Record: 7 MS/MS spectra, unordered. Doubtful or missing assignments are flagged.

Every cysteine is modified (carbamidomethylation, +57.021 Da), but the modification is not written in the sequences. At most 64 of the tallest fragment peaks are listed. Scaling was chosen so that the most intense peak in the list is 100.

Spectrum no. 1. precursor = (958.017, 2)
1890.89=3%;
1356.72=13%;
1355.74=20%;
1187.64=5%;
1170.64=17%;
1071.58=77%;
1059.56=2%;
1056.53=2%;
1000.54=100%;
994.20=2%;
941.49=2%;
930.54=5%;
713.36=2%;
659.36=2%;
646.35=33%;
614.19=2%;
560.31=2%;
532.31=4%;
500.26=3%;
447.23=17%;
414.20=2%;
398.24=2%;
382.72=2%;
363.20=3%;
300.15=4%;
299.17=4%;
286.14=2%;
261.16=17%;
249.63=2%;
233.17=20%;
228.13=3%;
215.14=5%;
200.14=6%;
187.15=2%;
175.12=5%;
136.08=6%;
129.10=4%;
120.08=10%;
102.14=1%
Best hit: FIADIGQVAPSAVPSVSTR
Estimated probability: 99%
Monoisotopic mass: 1914.0211 Da | Bond coverage: 9 of 18
Peaks accounted for:
1890.89=3% (unknown);
1356.72=13% (unknown);
1355.74=20% (y14+);
1187.64=5% (unknown);
1170.64=17% (y12+);
1071.58=77% (y11+);
1059.56=2% (unknown);
1056.53=2% (unknown);
1000.54=100% (y10+);
994.20=2% (unknown);
941.49=2% (unknown);
930.54=5% (unknown);
713.36=2% (unknown);
659.36=2% (unknown);
646.35=33% (y6+);
614.19=2% (unknown);
560.31=2% (b5+);
532.31=4% (a5+);
500.26=3% (unknown);
447.23=17% (b4+);
414.20=2% (internal-DIGQ);
398.24=2% (internal-IGQV);
382.72=2% (unknown);
363.20=3% (y3+);
300.15=4% (internal-IAD);
299.17=4% (internal-IGQ);
286.14=2% (internal-DIG);
261.16=17% (b2+);
249.63=2% (unknown);
233.17=20% (a2+);
228.13=3% (internal-QV);
215.14=5% (unknown);
200.14=6% (internal-QV-CO);
187.15=2% (unknown);
175.12=5% (y1+);
136.08=6% (unknown);
129.10=4% (unknown);
120.08=10% (imm(F));
102.14=1% (unknown)

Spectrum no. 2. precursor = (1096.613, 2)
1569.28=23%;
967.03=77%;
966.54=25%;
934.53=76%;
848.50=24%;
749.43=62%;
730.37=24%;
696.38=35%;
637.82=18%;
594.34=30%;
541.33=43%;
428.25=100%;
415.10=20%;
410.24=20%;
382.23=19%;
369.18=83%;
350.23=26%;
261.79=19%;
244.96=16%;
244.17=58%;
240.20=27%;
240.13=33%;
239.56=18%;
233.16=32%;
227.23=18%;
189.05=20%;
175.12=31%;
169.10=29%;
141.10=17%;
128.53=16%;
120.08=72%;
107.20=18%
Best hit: FLPAAETLLQM[+15.9949]IVAHLPSPK
Estimated probability: 90%
Monoisotopic mass: 2191.2075 Da | Bond coverage: 7 of 19
Peaks accounted for:
1569.28=23% (unknown);
967.03=77% (unknown);
966.54=25% (y18++);
934.53=76% (y18-CH4SO++);
848.50=24% (y8+);
749.43=62% (y7+);
730.37=24% (b7+);
696.38=35% (unknown);
637.82=18% (unknown);
594.34=30% (unknown);
541.33=43% (y5+);
428.25=100% (y4+);
415.10=20% (unknown);
410.24=20% (y4-H2O+);
382.23=19% (unknown);
369.18=83% (internal-PAAE);
350.23=26% (unknown);
261.79=19% (unknown);
244.96=16% (unknown);
244.17=58% (y2+);
240.20=27% (unknown);
240.13=33% (internal-PAA);
239.56=18% (unknown);
233.16=32% (a2+);
227.23=18% (unknown);
189.05=20% (unknown);
175.12=31% (unknown);
169.10=29% (internal-PA);
141.10=17% (internal-PA-CO);
128.53=16% (unknown);
120.08=72% (imm(F));
107.20=18% (unknown)

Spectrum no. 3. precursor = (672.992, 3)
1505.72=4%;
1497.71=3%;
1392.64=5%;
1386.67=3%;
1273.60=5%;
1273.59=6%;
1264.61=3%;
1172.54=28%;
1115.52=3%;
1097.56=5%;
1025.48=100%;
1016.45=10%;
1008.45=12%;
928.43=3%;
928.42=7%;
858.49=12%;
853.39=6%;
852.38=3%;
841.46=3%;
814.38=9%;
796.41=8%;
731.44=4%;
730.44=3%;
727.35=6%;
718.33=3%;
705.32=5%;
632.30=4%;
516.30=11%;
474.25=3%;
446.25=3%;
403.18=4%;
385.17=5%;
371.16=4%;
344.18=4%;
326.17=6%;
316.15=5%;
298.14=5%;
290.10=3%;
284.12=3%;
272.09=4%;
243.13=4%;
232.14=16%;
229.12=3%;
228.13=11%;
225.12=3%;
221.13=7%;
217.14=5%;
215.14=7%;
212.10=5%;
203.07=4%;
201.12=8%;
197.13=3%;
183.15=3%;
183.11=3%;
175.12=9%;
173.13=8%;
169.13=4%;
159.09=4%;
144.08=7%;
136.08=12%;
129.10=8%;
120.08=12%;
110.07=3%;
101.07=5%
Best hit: LSDSVELTFPNSGSHVDGR
Estimated probability: 99%
Monoisotopic mass: 2015.9548 Da | Bond coverage: 12 of 18
Peaks accounted for:
1505.72=4% (unknown);
1497.71=3% (y14-H2O+);
1392.64=5% (unknown);
1386.67=3% (y13+);
1273.60=5% (y12+);
1273.59=6% (unknown);
1264.61=3% (unknown);
1172.54=28% (y11+);
1115.52=3% (unknown);
1097.56=5% (unknown);
1025.48=100% (y10+);
1016.45=10% (unknown);
1008.45=12% (y10-NH3+);
928.43=3% (y9+);
928.42=7% (unknown);
858.49=12% (unknown);
853.39=6% (unknown);
852.38=3% (unknown);
841.46=3% (unknown);
814.38=9% (y8+);
796.41=8% (unknown);
731.44=4% (unknown);
730.44=3% (unknown);
727.35=6% (y7+);
718.33=3% (unknown);
705.32=5% (unknown);
632.30=4% (unknown);
516.30=11% (unknown);
474.25=3% (unknown);
446.25=3% (unknown);
403.18=4% (b4+);
385.17=5% (b4-H2O+);
371.16=4% (unknown);
344.18=4% (internal-ELT);
326.17=6% (internal-ELT-H2O);
316.15=5% (b3+);
298.14=5% (b3-H2O+);
290.10=3% (internal-SDS);
284.12=3% (unknown);
272.09=4% (internal-SDS-H2O);
243.13=4% (internal-EL);
232.14=16% (y2+);
229.12=3% (internal-VE);
228.13=11% (unknown);
225.12=3% (internal-EL-H2O);
221.13=7% (unknown);
217.14=5% (unknown);
215.14=7% (internal-LT);
212.10=5% (internal-PN);
203.07=4% (internal-SD);
201.12=8% (b2+);
197.13=3% (internal-LT-H2O);
183.15=3% (unknown);
183.11=3% (b2-H2O+);
175.12=9% (y1+);
173.13=8% (a2+);
169.13=4% (unknown);
159.09=4% (unknown);
144.08=7% (unknown);
136.08=12% (unknown);
129.10=8% (unknown);
120.08=12% (imm(F));
110.07=3% (imm(H));
101.07=5% (unknown)

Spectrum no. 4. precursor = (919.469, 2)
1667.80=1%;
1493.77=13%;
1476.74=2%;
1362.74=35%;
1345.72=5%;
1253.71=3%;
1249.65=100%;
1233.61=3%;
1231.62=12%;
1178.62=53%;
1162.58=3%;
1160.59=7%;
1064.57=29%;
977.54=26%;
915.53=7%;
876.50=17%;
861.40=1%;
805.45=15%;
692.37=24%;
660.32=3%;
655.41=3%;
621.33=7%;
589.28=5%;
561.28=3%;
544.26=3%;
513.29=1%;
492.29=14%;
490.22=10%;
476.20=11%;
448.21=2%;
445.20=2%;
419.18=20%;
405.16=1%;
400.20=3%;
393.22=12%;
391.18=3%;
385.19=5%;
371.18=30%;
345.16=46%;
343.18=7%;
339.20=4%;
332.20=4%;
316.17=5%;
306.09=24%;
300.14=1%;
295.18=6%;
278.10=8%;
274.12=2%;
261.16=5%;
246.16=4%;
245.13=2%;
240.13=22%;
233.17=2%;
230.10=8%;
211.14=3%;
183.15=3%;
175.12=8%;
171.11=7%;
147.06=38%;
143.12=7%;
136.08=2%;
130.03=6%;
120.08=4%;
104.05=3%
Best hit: VAETSTAGVNTTISPFSR
Estimated probability: 60%
Next best: something unlisted (40%)
Peaks accounted for:
1667.80=1% (unknown);
1493.77=13% (unknown);
1476.74=2% (unknown);
1362.74=35% (unknown);
1345.72=5% (unknown);
1253.71=3% (unknown);
1249.65=100% (y12+);
1233.61=3% (unknown);
1231.62=12% (unknown);
1178.62=53% (y11+);
1162.58=3% (unknown);
1160.59=7% (unknown);
1064.57=29% (unknown);
977.54=26% (unknown);
915.53=7% (unknown);
876.50=17% (unknown);
861.40=1% (unknown);
805.45=15% (unknown);
692.37=24% (unknown);
660.32=3% (b7+);
655.41=3% (unknown);
621.33=7% (unknown);
589.28=5% (b6+);
561.28=3% (unknown);
544.26=3% (unknown);
513.29=1% (unknown);
492.29=14% (unknown);
490.22=10% (unknown);
476.20=11% (unknown);
448.21=2% (unknown);
445.20=2% (unknown);
419.18=20% (internal-ETST);
405.16=1% (unknown);
400.20=3% (unknown);
393.22=12% (unknown);
391.18=3% (unknown);
385.19=5% (unknown);
371.18=30% (unknown);
345.16=46% (unknown);
343.18=7% (unknown);
339.20=4% (unknown);
332.20=4% (unknown);
316.17=5% (unknown);
306.09=24% (unknown);
300.14=1% (unknown);
295.18=6% (unknown);
278.10=8% (unknown);
274.12=2% (unknown);
261.16=5% (unknown);
246.16=4% (unknown);
245.13=2% (unknown);
240.13=22% (unknown);
233.17=2% (unknown);
230.10=8% (unknown);
211.14=3% (unknown);
183.15=3% (unknown);
175.12=8% (y1+);
171.11=7% (b2+);
147.06=38% (unknown);
143.12=7% (a2+);
136.08=2% (unknown);
130.03=6% (unknown);
120.08=4% (imm(F));
104.05=3% (unknown)

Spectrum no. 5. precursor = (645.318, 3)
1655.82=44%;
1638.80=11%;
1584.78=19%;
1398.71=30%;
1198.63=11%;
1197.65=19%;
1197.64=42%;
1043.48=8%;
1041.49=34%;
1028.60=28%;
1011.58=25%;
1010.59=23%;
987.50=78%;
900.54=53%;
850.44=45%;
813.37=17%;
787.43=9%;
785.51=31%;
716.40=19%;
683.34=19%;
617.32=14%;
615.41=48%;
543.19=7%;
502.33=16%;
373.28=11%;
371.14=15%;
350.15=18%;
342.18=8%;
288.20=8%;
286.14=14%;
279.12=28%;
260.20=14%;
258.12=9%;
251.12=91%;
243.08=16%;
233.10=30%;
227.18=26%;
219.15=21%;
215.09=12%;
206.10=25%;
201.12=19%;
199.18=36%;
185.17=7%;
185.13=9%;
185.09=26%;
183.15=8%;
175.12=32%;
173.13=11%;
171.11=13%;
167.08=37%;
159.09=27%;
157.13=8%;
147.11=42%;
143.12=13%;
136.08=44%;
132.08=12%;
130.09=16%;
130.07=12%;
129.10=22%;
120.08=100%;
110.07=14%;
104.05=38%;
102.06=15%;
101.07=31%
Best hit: MFAWSNPLHSDVFGAVR
Estimated probability: 90%
Monoisotopic mass: 1932.9305 Da | Bond coverage: 7 of 16
Peaks accounted for:
1655.82=44% (y15+);
1638.80=11% (y15-NH3+);
1584.78=19% (y14+);
1398.71=30% (y13+);
1198.63=11% (unknown);
1197.65=19% (unknown);
1197.64=42% (y11+);
1043.48=8% (unknown);
1041.49=34% (unknown);
1028.60=28% (unknown);
1011.58=25% (unknown);
1010.59=23% (unknown);
987.50=78% (y9+);
900.54=53% (unknown);
850.44=45% (y8+);
813.37=17% (unknown);
787.43=9% (unknown);
785.51=31% (unknown);
716.40=19% (unknown);
683.34=19% (unknown);
617.32=14% (unknown);
615.41=48% (unknown);
543.19=7% (unknown);
502.33=16% (unknown);
373.28=11% (unknown);
371.14=15% (unknown);
350.15=18% (b3+);
342.18=8% (unknown);
288.20=8% (unknown);
286.14=14% (unknown);
279.12=28% (b2+);
260.20=14% (unknown);
258.12=9% (unknown);
251.12=91% (a2+);
243.08=16% (unknown);
233.10=30% (unknown);
227.18=26% (unknown);
219.15=21% (unknown);
215.09=12% (unknown);
206.10=25% (unknown);
201.12=19% (unknown);
199.18=36% (unknown);
185.17=7% (unknown);
185.13=9% (unknown);
185.09=26% (unknown);
183.15=8% (unknown);
175.12=32% (y1+);
173.13=11% (unknown);
171.11=13% (unknown);
167.08=37% (unknown);
159.09=27% (imm(W));
157.13=8% (unknown);
147.11=42% (unknown);
143.12=13% (unknown);
136.08=44% (unknown);
132.08=12% (unknown);
130.09=16% (unknown);
130.07=12% (unknown);
129.10=22% (unknown);
120.08=100% (imm(F));
110.07=14% (imm(H));
104.05=38% (imm(M));
102.06=15% (unknown);
101.07=31% (unknown)

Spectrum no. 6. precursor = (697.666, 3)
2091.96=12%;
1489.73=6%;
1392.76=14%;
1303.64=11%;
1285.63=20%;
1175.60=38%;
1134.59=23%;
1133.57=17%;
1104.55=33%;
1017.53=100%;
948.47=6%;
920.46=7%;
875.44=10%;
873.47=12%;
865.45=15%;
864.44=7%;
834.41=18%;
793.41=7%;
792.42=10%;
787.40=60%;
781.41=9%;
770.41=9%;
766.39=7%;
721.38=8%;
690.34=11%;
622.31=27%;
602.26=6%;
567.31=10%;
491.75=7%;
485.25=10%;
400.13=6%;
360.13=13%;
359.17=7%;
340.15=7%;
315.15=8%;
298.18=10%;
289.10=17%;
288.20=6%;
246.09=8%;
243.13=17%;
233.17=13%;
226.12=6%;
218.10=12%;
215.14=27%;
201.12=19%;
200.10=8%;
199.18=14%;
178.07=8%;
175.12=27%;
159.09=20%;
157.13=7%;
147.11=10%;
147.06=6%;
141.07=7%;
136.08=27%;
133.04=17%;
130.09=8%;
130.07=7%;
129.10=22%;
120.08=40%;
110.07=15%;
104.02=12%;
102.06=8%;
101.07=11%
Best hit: IECQAWQASPQAVHFYR
Estimated probability: 99%
Monoisotopic mass: 2089.9792 Da | Bond coverage: 10 of 16
Peaks accounted for:
2091.96=12% (unknown);
1489.73=6% (y12+);
1392.76=14% (unknown);
1303.64=11% (unknown);
1285.63=20% (unknown);
1175.60=38% (y10+);
1134.59=23% (unknown);
1133.57=17% (unknown);
1104.55=33% (y9+);
1017.53=100% (y8+);
948.47=6% (unknown);
920.46=7% (unknown);
875.44=10% (unknown);
873.47=12% (unknown);
865.45=15% (unknown);
864.44=7% (unknown);
834.41=18% (unknown);
793.41=7% (unknown);
792.42=10% (y6+);
787.40=60% (unknown);
781.41=9% (unknown);
770.41=9% (unknown);
766.39=7% (unknown);
721.38=8% (y5+);
690.34=11% (unknown);
622.31=27% (y4+);
602.26=6% (b5+);
567.31=10% (unknown);
491.75=7% (unknown);
485.25=10% (y3+);
400.13=6% (unknown);
360.13=13% (internal-CQA);
359.17=7% (unknown);
340.15=7% (unknown);
315.15=8% (internal-WQ);
298.18=10% (unknown);
289.10=17% (internal-CQ);
288.20=6% (unknown);
246.09=8% (unknown);
243.13=17% (b2+);
233.17=13% (unknown);
226.12=6% (internal-PQ);
218.10=12% (unknown);
215.14=27% (a2+);
201.12=19% (unknown);
200.10=8% (internal-QA);
199.18=14% (unknown);
178.07=8% (unknown);
175.12=27% (y1+);
159.09=20% (imm(W));
157.13=7% (unknown);
147.11=10% (unknown);
147.06=6% (unknown);
141.07=7% (unknown);
136.08=27% (imm(Y));
133.04=17% (imm(C(cam)));
130.09=8% (unknown);
130.07=7% (unknown);
129.10=22% (unknown);
120.08=40% (imm(F));
110.07=15% (imm(H));
104.02=12% (unknown);
102.06=8% (imm(E));
101.07=11% (imm(Q))

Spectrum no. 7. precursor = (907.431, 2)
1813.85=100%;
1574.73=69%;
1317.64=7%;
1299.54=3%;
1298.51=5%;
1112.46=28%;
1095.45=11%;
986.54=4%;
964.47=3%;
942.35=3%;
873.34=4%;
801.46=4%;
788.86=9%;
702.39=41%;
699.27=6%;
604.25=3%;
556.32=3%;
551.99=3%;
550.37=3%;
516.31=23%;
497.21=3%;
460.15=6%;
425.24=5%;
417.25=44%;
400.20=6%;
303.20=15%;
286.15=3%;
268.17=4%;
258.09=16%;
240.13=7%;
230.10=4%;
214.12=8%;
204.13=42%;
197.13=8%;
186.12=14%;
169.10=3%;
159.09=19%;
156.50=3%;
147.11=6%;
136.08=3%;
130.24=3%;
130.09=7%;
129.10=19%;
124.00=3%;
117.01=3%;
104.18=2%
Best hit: [-17.0265]-QKPCSDENAVWVNVGK
Estimated probability: 99%
Monoisotopic mass: 1812.8465 Da | Bond coverage: 12 of 15
Peaks accounted for:
1813.85=100% (prec+);
1574.73=69% (y14+);
1317.64=7% (y12+);
1299.54=3% (unknown);
1298.51=5% (unknown);
1112.46=28% (b10+);
1095.45=11% (b10-NH3+);
986.54=4% (y9+);
964.47=3% (unknown);
942.35=3% (b8+);
873.34=4% (unknown);
801.46=4% (y7+);
788.86=9% (unknown);
702.39=41% (y6+);
699.27=6% (b6+);
604.25=3% (unknown);
556.32=3% (unknown);
551.99=3% (unknown);
550.37=3% (unknown);
516.31=23% (y5+);
497.21=3% (b4+);
460.15=6% (internal-PCSD);
425.24=5% (unknown);
417.25=44% (y4+);
400.20=6% (internal-WVN);
303.20=15% (y3+);
286.15=3% (internal-VW);
268.17=4% (unknown);
258.09=16% (internal-PC);
240.13=7% (b2+);
230.10=4% (internal-PC-CO);
214.12=8% (internal-VN);
204.13=42% (y2+);
197.13=8% (unknown);
186.12=14% (y2-H2O+);
169.10=3% (unknown);
159.09=19% (imm(W));
156.50=3% (unknown);
147.11=6% (y1+);
136.08=3% (unknown);
130.24=3% (unknown);
130.09=7% (y1-NH3+);
129.10=19% (y1-H2O+);
124.00=3% (unknown);
117.01=3% (unknown);
104.18=2% (unknown)

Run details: This one is from Trypanosoma brucei. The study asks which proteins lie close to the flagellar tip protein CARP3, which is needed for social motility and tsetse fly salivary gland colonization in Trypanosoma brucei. Proteolytic enzyme: trypsin. Mass spectrometer: Q Exactive. Where isotope peaks gave a fragment's charge, it was converted to its singly charged m/z.